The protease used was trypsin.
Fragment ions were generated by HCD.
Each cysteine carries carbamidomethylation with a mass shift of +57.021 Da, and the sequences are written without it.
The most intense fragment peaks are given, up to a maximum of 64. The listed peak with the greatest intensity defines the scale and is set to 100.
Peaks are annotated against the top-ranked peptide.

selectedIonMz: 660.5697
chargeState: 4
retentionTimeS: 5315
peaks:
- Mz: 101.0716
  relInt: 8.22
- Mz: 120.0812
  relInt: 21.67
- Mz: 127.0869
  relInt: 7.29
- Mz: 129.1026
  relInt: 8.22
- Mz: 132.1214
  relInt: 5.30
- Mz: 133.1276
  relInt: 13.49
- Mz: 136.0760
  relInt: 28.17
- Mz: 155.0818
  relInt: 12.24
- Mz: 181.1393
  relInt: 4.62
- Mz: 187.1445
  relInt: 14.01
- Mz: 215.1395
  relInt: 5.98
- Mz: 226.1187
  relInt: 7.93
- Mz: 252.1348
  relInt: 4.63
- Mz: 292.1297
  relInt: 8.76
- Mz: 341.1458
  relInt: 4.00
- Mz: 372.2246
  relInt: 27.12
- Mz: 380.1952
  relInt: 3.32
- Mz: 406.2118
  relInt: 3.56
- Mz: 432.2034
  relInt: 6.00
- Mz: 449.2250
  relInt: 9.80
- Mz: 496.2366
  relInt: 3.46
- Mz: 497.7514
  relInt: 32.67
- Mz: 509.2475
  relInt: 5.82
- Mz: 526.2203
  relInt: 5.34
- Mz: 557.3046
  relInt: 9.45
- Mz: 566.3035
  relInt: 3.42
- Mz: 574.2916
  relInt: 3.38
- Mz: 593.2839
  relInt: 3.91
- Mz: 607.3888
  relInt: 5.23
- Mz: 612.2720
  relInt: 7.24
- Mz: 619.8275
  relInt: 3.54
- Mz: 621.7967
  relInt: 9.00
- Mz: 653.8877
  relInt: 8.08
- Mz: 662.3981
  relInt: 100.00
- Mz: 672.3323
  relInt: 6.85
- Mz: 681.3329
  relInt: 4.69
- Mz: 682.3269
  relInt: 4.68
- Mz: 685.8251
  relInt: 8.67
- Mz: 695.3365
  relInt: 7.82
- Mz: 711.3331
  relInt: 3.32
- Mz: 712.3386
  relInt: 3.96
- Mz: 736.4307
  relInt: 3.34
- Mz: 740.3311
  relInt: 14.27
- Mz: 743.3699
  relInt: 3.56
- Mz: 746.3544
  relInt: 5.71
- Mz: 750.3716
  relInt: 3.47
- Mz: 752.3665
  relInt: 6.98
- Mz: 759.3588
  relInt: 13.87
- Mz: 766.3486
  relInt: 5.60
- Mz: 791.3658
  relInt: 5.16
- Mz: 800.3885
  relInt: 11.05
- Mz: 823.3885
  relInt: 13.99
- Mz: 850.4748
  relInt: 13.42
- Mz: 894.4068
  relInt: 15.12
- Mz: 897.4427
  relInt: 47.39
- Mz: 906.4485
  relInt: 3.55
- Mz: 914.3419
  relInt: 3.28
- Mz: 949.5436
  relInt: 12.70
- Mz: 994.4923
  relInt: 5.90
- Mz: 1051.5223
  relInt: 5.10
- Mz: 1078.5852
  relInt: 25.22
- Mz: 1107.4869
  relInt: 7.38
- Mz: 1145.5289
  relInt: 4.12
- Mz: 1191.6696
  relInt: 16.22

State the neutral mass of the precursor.
It comes to 2638.250 Da, via (m/z − 1.00728) × 4.

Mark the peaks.
897.4427 [y10], 497.7514 [y11^2], 372.2246 [y4], 120.0812 [Imm-F], 894.4068 [b10], 740.3311 [b8], 823.3885 [b19^2], 759.3588 [b17^2], 155.0818 [int PG], 800.3885 [y9], 449.2250 [y10^2], 557.3046 [y6], 621.7967 [b14^2], 685.8251 [b16^2], 101.0716 [a2], 129.1026 [y1-H2O], 226.1187 [b3], 127.0869 [int PG-CO], 612.2720 [int PGDRGE], 672.3323 [y7], 994.4923 [y11], 1051.5223 [y12], 252.1348 [int PGP], 1145.5289 [b13], 341.1458 [int APGD], 712.3386 [a8], 593.2839 [b7-H2O], 406.2118 [int PGPPG], 743.3699 [y8], 496.2366 [b11^2], 380.1952 [int PGPAG]

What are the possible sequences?
GAPGDRGEPGPPGPAGFAGPPGADGQPGAK
Confidence: almost certain
Also possible: n/a

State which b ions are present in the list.
b3, b8, b10, b11, b13, b14, b16, b17 and b19.

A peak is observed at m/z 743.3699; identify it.
m/z 743.3699 is y8: the last 8 residues (ADGQPGAK), charge 1+.

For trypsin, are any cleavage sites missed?
Cleavage did not occur after R6; the total is 1.